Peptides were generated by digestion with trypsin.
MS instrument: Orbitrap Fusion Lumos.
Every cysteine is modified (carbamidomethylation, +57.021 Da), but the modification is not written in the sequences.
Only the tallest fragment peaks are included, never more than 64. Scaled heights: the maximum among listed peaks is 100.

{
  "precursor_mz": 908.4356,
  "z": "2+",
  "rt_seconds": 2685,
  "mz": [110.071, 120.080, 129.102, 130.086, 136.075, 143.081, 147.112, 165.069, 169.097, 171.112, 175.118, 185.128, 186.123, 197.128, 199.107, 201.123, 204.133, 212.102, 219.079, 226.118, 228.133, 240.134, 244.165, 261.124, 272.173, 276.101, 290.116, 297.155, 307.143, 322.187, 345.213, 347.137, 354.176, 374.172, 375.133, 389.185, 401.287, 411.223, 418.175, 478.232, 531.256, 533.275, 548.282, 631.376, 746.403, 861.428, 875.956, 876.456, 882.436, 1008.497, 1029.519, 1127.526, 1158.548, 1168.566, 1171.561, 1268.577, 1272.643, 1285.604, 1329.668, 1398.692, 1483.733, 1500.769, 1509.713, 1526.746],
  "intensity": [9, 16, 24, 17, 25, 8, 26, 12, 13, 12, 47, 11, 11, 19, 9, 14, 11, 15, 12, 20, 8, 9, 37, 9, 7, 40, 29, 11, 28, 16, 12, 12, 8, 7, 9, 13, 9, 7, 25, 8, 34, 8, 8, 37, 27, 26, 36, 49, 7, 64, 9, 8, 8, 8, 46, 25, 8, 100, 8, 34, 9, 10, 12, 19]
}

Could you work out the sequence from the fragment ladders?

The neutral mass calculated from the precursor m/z 908.4356 and charge 2+ is 1814.857 Da.

Stepping through the y ions from the C-terminus, beginning from water plus a proton (19.018):
y1 175.118: +156.100 = R
y3 401.287: +226.169 = possibly L/I + L/I
y5 631.376: +230.089 = possibly E + T, or M + V
y6 746.403: +115.027 = D
y7 861.428: +115.025 = D
y8 1008.497: +147.069 = F
y9 1171.561: +163.064 = Y
y10 1285.604: +114.043 = N
y11 1398.692: +113.088 = L/I
y12 1526.746: +128.054 = Q
Remaining mass between the last y ion and MH+: 289.12 = an open gap

b series (read from the N-terminus; start 1.007, a proton):
b2 143.081: +142.074 = possibly A + A
b3 290.116: +147.035 = M(+15.99)
b4 418.175: +128.059 = Q
b5 531.256: +113.081 = L/I

From these steps alone: [142.074]M(ox)QLNYFDD[230.089][226.169]R. Any L could be I.

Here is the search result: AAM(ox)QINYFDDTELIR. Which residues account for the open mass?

142.074: AA, 142.074 by calculation
230.089: TE, 230.090 by calculation
226.169: LI, 226.168 by calculation
The peptide's calculated mass is 1814.851 Da.

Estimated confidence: 99%
Ions assigned: 120.08 -> immonium F, 136.08 -> immonium Y, 143.08 -> b2, 175.12 -> y1, 219.08 -> int. AM(ox), 226.12 -> b3-CH4SO, 228.13 -> int. IN, 276.10 -> int. M(ox)Q, 290.12 -> b3, 347.14 -> int. AM(ox)Q, 354.18 -> b4-CH4SO, 389.19 -> int. M(ox)QI, 401.29 -> y3, 418.18 -> b4, 531.26 -> b5, 631.38 -> y5, 746.40 -> y6, 861.43 -> y7, 1008.50 -> y8, 1171.56 -> y9, 1268.58 -> y10-NH3, 1285.60 -> y10, 1398.69 -> y11, 1509.71 -> y12-NH3, 1526.75 -> y12
Probably co-isolated: VPAGAM(ox)LEFSYVGMTPK [z=2] - 147.11 -> y1, 197.13 -> b2, 244.17 -> y2, 345.21 -> y3, 533.28 -> y5, 882.44 -> y8, 1158.55 -> y10